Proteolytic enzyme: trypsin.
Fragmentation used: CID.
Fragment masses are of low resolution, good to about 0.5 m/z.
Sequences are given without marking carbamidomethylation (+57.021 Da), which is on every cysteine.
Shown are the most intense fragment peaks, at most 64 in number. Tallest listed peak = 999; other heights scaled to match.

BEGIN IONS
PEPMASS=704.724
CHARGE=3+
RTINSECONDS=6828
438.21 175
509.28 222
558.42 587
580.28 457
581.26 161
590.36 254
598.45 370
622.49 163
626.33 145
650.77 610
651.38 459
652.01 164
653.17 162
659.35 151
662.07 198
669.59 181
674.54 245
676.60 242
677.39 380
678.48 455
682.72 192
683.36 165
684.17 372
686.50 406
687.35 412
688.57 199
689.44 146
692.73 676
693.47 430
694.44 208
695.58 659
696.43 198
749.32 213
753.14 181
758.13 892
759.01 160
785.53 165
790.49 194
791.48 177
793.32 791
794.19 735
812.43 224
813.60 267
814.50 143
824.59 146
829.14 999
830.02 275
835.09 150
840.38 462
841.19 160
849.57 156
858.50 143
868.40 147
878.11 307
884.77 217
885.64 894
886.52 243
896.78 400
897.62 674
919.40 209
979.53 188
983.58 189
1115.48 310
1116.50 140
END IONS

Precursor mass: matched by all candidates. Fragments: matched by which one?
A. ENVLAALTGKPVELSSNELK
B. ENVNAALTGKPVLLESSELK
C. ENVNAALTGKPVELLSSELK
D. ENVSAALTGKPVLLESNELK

Final answer: A, ENVLAALTGKPVELSSNELK. Tally of matched b and y ions: 17 for A, 7 for B, 8 for C and 3 for D.

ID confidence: 99%
Explained peaks:
| m/z | ion |
|---|---|
| 438.21 | b4-H2O |
| 509.28 | b5-H2O |
| 558.42 | y10 2+ |
| 590.36 | y5 |
| 598.45 | b6 |
| 622.49 | y11 2+ |
| 650.77 | y12 2+ |
| 659.35 | y6-H2O |
| 662.07 | b13 2+ or y19 3+ |
| 677.39 | y6 |
| 753.14 | b15-H2O 2+ |
| 758.13 | y14 2+ |
| 790.49 | y7 |
| 793.32 | y15 2+ |
| 812.43 | b8 |
| 829.14 | y16 2+ |
| 885.64 | y17 2+ |
| 919.40 | y8 |
| 1115.48 | y10 |
| 1116.50 | y10 13C |